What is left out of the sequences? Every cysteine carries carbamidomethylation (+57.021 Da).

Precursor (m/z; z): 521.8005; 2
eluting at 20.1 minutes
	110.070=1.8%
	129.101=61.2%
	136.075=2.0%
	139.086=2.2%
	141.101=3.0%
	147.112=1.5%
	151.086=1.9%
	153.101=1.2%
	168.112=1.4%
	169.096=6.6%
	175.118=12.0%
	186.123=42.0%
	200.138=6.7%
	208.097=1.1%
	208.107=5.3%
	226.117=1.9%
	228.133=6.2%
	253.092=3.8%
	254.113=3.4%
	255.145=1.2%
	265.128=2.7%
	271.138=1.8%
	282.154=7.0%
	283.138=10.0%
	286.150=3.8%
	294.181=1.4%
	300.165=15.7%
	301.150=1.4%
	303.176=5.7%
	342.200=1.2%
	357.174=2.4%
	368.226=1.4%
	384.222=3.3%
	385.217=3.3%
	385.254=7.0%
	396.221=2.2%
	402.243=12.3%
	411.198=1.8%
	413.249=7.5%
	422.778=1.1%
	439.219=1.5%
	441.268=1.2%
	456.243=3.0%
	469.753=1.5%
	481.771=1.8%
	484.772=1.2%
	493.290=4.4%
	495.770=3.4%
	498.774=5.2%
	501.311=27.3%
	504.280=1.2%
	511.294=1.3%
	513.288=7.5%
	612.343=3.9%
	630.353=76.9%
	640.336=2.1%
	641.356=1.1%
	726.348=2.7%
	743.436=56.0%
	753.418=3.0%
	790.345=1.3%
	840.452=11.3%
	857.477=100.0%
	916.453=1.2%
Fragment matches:
175.118  y1
303.176  y2
402.243  y3
501.311  y4
630.353  y5
743.436  y6
857.477  y7
493.290  y8^2
186.123  b2
300.165  b3
413.249  b4
641.356  b6
286.150  y2-NH3
385.217  y3-NH3
612.343  y5-H2O
840.452  y7-NH3
484.772  y8-NH3^2
168.112  b2-H2O
169.096  b2-NH3
282.154  b3-H2O
283.138  b3-NH3
396.221  b4-NH3
385.254  a4
513.288  precursor-NH3^2
200.138  internal NI-CO
228.133  internal NI
342.200  internal IEV
357.174  internal NIE
441.268  internal IEVV
456.243  internal NIEV
Peptide: GKNIEVVQR
Chance of being right: 99%
Next best: none
Formula: C44H79N15O14
Calculated monoisotopic mass: 1041.5931 Da
Error: -6.4 ppm
Share of listed intensity explained: 77%
Bonds covered: 8 of 8
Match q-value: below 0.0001
From protein: ATP phosphoribosyltransferase (hisG, A5FFW6)
Location: 78-86
Observed mass: 1041.586 Da
Order taken from the database: none

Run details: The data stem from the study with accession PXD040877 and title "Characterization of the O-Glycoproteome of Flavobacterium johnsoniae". The sample was prepared from Flavobacterium johnsoniae UW101. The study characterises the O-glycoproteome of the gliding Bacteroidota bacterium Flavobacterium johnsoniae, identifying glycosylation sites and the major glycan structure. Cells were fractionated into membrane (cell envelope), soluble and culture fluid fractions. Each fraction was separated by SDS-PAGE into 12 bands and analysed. Experimental condition: strain: UW101; material: soluble fraction; extract: SDS-PAGE gel bands, trypsin digest. Digest: trypsin. Measured on Orbitrap Fusion Lumos.